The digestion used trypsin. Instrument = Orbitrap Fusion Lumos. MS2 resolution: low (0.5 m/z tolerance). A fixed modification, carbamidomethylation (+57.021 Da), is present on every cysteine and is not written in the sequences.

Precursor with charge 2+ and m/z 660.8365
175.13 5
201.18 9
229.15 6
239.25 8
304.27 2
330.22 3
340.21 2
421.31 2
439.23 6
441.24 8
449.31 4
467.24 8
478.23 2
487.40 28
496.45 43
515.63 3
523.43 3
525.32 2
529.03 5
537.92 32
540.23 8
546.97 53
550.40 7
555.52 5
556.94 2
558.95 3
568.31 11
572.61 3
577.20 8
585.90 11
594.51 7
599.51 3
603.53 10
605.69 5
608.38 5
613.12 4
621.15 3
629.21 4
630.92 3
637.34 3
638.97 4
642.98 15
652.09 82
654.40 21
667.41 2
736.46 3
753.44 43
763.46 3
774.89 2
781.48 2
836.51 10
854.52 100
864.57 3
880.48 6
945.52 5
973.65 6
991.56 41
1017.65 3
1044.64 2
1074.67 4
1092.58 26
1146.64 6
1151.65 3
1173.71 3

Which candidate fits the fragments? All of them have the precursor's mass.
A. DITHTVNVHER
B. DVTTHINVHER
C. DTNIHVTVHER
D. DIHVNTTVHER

A, DITHTVNVHER. How many b and y ions does each candidate match? 21 for A, 11 for B, 11 for C and 14 for D.

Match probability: 0.99
Annotated peaks: 175.13 = y(1) | 201.18 = a(2) | 229.15 = b(2) | 304.27 = y(2) | 330.22 = b(3) | 439.23 = a(4) | 441.24 = y(3) | 449.31 = b(4)-H2O | 467.24 = b(4) | 487.40 = y(8)-H2O²⁺ | 496.45 = y(8)²⁺ | 537.92 = y(9)-H2O²⁺ | 540.23 = y(4) | 546.97 = y(9)²⁺ | 550.40 = b(5)-H2O | 568.31 = b(5) | 603.53 = y(10)²⁺ | 637.34 = y(5)-NH3 | 652.09 = parent-H2O²⁺ | 654.40 = y(5) | 667.41 = b(6) | 736.46 = y(6)-NH3 | 753.44 = y(6) | 763.46 = b(7)-H2O | 781.48 = b(7) | 836.51 = y(7)-H2O | 854.52 = y(7) | 880.48 = b(8) | 991.56 = y(8) | 1017.65 = b(9) | 1074.67 = y(9)-H2O | 1092.58 = y(9) | 1146.64 = b(10)